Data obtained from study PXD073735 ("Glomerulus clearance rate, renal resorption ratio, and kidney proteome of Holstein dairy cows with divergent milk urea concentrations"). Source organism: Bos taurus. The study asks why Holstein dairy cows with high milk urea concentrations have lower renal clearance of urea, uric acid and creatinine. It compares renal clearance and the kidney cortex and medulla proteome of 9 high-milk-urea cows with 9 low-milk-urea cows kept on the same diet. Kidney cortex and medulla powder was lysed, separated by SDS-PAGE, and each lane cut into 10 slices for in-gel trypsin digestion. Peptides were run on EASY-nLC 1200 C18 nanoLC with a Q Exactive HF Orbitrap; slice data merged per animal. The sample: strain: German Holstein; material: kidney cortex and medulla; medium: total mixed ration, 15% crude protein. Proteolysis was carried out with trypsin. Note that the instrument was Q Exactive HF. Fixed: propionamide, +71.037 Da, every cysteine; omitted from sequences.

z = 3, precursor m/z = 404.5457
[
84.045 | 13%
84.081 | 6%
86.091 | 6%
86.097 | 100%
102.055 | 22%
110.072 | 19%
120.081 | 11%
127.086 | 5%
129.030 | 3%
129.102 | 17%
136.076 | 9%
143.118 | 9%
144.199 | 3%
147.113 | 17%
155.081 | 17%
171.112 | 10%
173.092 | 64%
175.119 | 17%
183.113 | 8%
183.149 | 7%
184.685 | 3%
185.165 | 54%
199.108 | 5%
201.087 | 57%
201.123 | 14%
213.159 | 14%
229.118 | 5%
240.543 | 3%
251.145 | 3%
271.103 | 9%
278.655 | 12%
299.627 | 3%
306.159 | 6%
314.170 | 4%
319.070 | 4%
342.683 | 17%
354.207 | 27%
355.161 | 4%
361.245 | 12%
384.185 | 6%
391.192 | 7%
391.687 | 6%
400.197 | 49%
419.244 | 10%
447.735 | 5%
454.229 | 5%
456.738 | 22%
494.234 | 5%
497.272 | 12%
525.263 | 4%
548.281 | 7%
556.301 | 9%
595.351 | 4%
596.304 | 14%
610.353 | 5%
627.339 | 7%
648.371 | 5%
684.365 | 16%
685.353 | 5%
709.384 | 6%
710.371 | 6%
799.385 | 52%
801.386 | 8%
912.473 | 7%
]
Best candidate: AEVLDGAHLMR
Confidence: 99%
Modified residues: none | Calculated mass: 1210.6128 Da | Error: +2.0 ppm | Share of listed intensity explained: 69% | Cleavages seen: 9 of 10 | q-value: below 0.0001 | Stretches of unproven order: A1-E2
Interpreted peaks: Imm-E-18 (84.045), Imm-L/I (86.097), Imm-E (102.055), Imm-H (110.072), a2 (173.092), y1 (175.119), int. VL-28 (185.165), b2 (201.087), int. EV-28 (201.123), int. VL (213.159), int. EV (229.118), y4(2+) (278.655), y2 (306.159), y5(2+) (314.170), y6(2+) (342.683), y7-18(2+) (391.192), y7-17(2+) (391.687), y7(2+) (400.197), y3 (419.244), y8-18(2+) (447.735), y8(2+) (456.738), y9-18(2+) (497.272), y4 (556.301), y5 (627.339), y6 (684.365), y7 (799.385), y8 (912.473)